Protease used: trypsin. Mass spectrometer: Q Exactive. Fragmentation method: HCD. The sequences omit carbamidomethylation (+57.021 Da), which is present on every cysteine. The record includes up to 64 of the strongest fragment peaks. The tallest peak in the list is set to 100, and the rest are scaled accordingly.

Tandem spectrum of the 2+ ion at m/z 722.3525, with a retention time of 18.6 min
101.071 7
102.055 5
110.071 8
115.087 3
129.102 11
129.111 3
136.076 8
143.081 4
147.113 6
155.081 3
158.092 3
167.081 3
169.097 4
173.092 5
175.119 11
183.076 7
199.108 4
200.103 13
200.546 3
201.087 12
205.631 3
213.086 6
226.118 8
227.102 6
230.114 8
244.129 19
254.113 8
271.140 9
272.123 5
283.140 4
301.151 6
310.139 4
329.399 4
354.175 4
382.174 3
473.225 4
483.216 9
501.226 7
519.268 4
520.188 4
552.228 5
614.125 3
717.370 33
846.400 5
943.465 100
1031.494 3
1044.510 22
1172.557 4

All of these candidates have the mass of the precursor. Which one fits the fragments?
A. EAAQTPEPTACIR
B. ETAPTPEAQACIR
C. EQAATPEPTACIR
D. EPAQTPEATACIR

A. b and y ions with a match: 10 for A, 2 for B, 7 for C and 3 for D.

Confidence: almost certain
Fragment annotation: 943.465 (y8) | 717.370 (y6) | 1044.510 (y9) | 244.129 (a3) | 200.103 (int. AQ) | 201.087 (b2) | 175.119 (y1) | 483.216 (b5-H2O) | 271.140 (int. AAQ) | 230.114 (int. QT) | 254.113 (b3-H2O) | 101.071 (Imm-Q) | 501.226 (b5) | 183.076 (b2-H2O) | 227.102 (int. PE) | 301.151 (int. AQT) | 846.400 (y7) | 173.092 (a2) | 102.055 (a1) | 272.123 (b3) | 143.081 (int. AA) | 1172.557 (y10) | 519.268 (y4) | 199.108 (int. TP) | 283.140 (int. AQT-H2O) | 382.174 (b4-H2O) | 158.092 (y1-NH3) | 115.087 (int. AA-CO)